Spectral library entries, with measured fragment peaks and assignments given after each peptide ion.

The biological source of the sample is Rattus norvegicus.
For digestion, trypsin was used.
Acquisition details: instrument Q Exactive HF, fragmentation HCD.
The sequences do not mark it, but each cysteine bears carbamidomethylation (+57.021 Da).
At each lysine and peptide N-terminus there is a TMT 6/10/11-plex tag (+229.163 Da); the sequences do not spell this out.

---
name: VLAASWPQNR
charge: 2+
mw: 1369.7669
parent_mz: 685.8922
moz: [101.071, 110.072, 120.081, 136.076, 159.092, 175.119, 230.171, 248.181, 301.244, 329.239, 359.027, 376.276, 442.324, 480.220, 489.362, 497.247, 513.363, 514.273, 584.397, 653.362, 653.866, 658.681, 671.435, 676.880, 677.378, 677.865, 787.382, 829.516, 839.491, 857.510, 858.410, 862.471, 862.797, 929.463, 1042.546, 1141.612, 1212.661, 1213.652, 1214.656, 1216.659]
RelativeIntensity: [8, 51, 16, 15, 11, 34, 100, 45, 29, 50, 15, 55, 23, 10, 20, 23, 19, 21, 17, 13, 14, 10, 24, 12, 20, 10, 10, 9, 14, 17, 15, 9, 14, 30, 48, 9, 16, 34, 36, 23]
ion: ["immonium Q", null, null, null, "immonium W", "y1+", "cleaved tag", null, "a1+", "b1+", null, null, "b2+", null, null, "y4-NH3+", "b3+", "y4+", "b4+", null, null, null, "b5+", "precursor-H2O++", "precursor-NH3++", null, "y6+", "a6+", "b6-H2O+", "b6+", null, null, null, "y8+", "y9+", null, null, null, null, null]
Confidence in the match: 99%

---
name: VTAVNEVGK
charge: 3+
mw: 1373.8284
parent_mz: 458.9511
moz: [102.056, 110.072, 120.081, 136.076, 143.118, 175.120, 229.065, 229.167, 230.171, 248.181, 301.244, 325.188, 328.236, 329.239, 345.198, 347.250, 353.182, 373.727, 376.276, 384.582, 402.237, 430.278, 431.245, 433.298, 444.783, 447.314, 463.308, 473.332, 501.324, 524.851, 532.368, 548.270, 562.377, 563.381, 600.395, 609.911, 610.405, 619.342, 714.434, 843.481]
RelativeIntensity: [17, 26, 9, 13, 8, 12, 9, 9, 100, 36, 32, 26, 16, 97, 45, 25, 13, 15, 52, 10, 29, 12, 59, 84, 37, 15, 70, 12, 37, 8, 20, 10, 20, 31, 21, 10, 26, 8, 20, 15]
ion: ["immonium E", null, null, null, null, null, null, null, "cleaved tag", null, "a1+", null, null, "b1+", null, null, null, null, "y1+", null, null, null, null, "y2+", null, null, null, "a3+", "b3+", null, "y3+", null, null, null, "b4+", null, null, null, "b5+", "b6+"]
Confidence in the match: 99%

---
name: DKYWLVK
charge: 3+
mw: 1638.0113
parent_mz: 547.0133
moz: [110.072, 116.017, 120.081, 125.071, 133.043, 136.076, 170.093, 171.077, 175.119, 230.171, 248.181, 340.126, 345.198, 351.732, 376.277, 419.272, 430.250, 433.264, 475.347, 512.306, 526.303, 531.298, 532.276, 539.343, 575.792, 582.844, 588.429, 624.299, 632.378, 633.304, 647.922, 678.370, 724.357, 740.952, 741.452, 761.406, 774.504, 779.415, 908.474, 926.485]
RelativeIntensity: [100, 9, 67, 10, 21, 12, 7, 22, 12, 38, 16, 14, 10, 8, 40, 8, 10, 11, 23, 17, 19, 21, 18, 7, 12, 13, 17, 24, 7, 88, 12, 13, 13, 29, 57, 10, 8, 24, 12, 37]
ion: [null, null, null, null, null, "immonium Y", null, null, null, "cleaved tag", null, null, "b1+", "b2++", "y1+", null, null, "b3++", "y2+", null, "b4++", null, null, null, null, "b5++", "y3+", null, "b6++", null, "y6++", null, null, null, null, null, "y4+", null, null, null]
Confidence in the match: 99%

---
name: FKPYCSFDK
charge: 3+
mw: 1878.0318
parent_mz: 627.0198
moz: [110.072, 120.081, 136.076, 175.119, 230.171, 248.181, 315.260, 343.255, 353.755, 367.753, 376.276, 411.236, 428.263, 447.314, 477.327, 491.308, 538.957, 563.832, 577.832, 605.884, 613.866, 618.886, 621.341, 663.406, 685.400, 702.358, 725.407, 728.457, 751.904, 752.396, 807.936, 808.436, 827.524, 860.962, 861.464, 912.529, 1025.619, 1096.657, 1097.652, 1145.547]
RelativeIntensity: [38, 26, 13, 30, 100, 40, 14, 28, 14, 19, 73, 18, 12, 11, 11, 10, 9, 13, 26, 9, 11, 12, 11, 13, 10, 9, 11, 13, 10, 23, 9, 10, 28, 25, 55, 35, 9, 12, 27, 15]
ion: [null, "immonium F", "immonium Y", null, "cleaved tag", null, null, null, null, "b2++", "y1+", null, null, null, null, "y2+", null, null, "b5++", null, null, null, "b6++", null, null, null, "y4+", null, "y8++", "b8++", null, null, null, null, null, null, null, null, null, "y7+"]
Confidence in the match: 99%